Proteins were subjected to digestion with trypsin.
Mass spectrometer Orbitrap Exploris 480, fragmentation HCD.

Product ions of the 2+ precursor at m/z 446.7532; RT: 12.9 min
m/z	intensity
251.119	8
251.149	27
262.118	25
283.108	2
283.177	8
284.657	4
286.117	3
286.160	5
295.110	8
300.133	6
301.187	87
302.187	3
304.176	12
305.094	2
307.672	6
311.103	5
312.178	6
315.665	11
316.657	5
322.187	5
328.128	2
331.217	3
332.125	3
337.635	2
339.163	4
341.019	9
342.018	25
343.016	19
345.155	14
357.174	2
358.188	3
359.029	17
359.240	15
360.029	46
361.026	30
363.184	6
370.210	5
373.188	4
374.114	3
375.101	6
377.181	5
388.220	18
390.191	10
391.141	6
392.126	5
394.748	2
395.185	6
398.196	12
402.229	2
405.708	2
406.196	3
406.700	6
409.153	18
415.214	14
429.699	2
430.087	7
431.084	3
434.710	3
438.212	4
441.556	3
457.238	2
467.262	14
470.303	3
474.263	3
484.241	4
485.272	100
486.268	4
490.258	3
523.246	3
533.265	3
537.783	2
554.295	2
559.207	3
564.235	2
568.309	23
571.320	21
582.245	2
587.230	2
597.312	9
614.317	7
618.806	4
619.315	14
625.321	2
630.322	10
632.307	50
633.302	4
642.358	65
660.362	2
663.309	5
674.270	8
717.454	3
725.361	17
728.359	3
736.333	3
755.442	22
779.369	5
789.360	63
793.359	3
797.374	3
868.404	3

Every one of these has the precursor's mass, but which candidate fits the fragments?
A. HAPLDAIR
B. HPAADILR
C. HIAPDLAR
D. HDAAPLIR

Chosen: C (HIAPDLAR).

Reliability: 0.99
Assignments:
  251.149 b2
  286.160 y5++
  304.176 b3-H2O
  322.187 b3
  359.240 y3
  457.238 y4-NH3
  474.263 y4
  554.295 y5-NH3
  571.320 y5
  625.321 y6-NH3
  642.358 y6
  755.442 y7
Likely interfering peptide: NFM[+15.9949]PSPGK, 2+, precursor 447.21. Ions: b2 262.118, y3 301.187, y4 388.220, b3 409.153, y5 485.272, y6 632.307, y7 779.369